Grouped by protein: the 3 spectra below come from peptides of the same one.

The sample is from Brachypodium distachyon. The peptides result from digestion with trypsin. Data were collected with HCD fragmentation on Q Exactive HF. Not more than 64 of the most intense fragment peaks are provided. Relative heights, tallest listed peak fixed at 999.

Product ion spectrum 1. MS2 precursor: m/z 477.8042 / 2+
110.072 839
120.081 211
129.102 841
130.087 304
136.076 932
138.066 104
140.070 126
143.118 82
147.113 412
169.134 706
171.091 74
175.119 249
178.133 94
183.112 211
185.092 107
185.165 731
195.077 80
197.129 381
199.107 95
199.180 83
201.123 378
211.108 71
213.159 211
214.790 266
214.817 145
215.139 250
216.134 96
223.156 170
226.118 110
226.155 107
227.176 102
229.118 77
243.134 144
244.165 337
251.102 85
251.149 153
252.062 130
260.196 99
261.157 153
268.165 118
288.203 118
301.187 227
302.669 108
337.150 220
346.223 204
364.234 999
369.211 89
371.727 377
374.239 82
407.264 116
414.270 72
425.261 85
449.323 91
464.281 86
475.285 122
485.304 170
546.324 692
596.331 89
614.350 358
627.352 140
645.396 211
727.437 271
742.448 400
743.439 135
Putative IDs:
1) LVPVATLNK | 99%
What each peak is: y(1)-H2O at 129.102, y(1)-NH3 at 130.087, y(1) at 147.113, a(2) at 185.165, b(2) at 213.159, y(2) at 261.157, int PVA at 268.165, int PVAT at 369.211, y(7)++ at 371.727, y(3) at 374.239, y(4) at 475.285, y(5) at 546.324, y(6) at 645.396, y(7) at 742.448

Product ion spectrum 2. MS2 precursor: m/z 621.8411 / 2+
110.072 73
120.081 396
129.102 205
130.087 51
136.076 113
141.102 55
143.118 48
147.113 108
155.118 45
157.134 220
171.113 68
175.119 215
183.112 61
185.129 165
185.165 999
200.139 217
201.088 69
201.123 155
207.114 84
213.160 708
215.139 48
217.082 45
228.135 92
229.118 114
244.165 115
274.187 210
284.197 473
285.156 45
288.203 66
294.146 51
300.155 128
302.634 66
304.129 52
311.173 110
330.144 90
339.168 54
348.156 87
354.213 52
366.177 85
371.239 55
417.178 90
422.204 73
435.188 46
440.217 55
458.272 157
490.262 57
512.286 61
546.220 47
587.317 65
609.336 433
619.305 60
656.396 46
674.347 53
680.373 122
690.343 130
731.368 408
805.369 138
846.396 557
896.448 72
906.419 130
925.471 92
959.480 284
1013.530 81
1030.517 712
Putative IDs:
1) VIALDGSESPVR | 99%
What each peak is: int IA-CO at 157.134, y(1) at 175.119, int IA at 185.129, a(2) at 185.165, int LD-CO at 201.123, b(2) at 213.160, int SE at 217.082, int LD at 229.118, y(2) at 274.187, b(3) at 284.197, int ALD at 300.155, y(3)-NH3 at 354.213, y(3) at 371.239, y(4) at 458.272, y(5) at 587.317, y(6) at 674.347, y(7) at 731.368, y(8) at 846.396, y(9) at 959.480, y(10) at 1030.517

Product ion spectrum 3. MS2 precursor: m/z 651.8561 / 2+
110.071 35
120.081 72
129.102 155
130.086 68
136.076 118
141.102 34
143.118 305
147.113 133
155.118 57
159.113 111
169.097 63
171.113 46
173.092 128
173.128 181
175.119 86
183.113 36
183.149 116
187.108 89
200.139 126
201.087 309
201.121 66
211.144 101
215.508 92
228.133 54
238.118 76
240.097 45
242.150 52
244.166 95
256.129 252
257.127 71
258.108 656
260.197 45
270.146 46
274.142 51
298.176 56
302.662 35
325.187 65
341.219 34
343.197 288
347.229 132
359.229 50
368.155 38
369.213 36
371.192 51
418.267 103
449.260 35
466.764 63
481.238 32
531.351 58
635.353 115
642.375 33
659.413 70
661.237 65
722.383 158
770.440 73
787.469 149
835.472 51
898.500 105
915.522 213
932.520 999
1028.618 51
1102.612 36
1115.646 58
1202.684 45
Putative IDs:
1) AEGIPLSPYTVR | 99%
What each peak is: Imm-Y at 136.076, a(2) at 173.092, y(1) at 175.119, b(2) at 201.087, b(3)-H2O at 240.097, b(3) at 258.108, int PLS at 298.176, a(4) at 343.197, b(4) at 371.192, y(8)++ at 466.764, y(5) at 635.353, y(6) at 722.383, y(7) at 835.472, y(8) at 932.520
Probable co-eluting peptide: VSSIQQQLASLK (2+), giving y(1) at 147.113, b(2) at 187.108, y(2) at 260.197, b(3) at 274.142, y(3) at 347.229, y(4) at 418.267, y(5) at 531.351, y(6) at 659.413, y(7) at 787.469, y(8) at 915.522, y(10) at 1115.646

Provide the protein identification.
Tripeptidyl-peptidase 2 (LOC100840642, I1ICD4).

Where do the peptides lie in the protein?
AEGIPLSPYTVR (554-565), VIALDGSESPVR (858-869), LVPVATLNK (881-889).

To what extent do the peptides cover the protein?
The peptides include 33 of the 1356 residues of the protein (2%).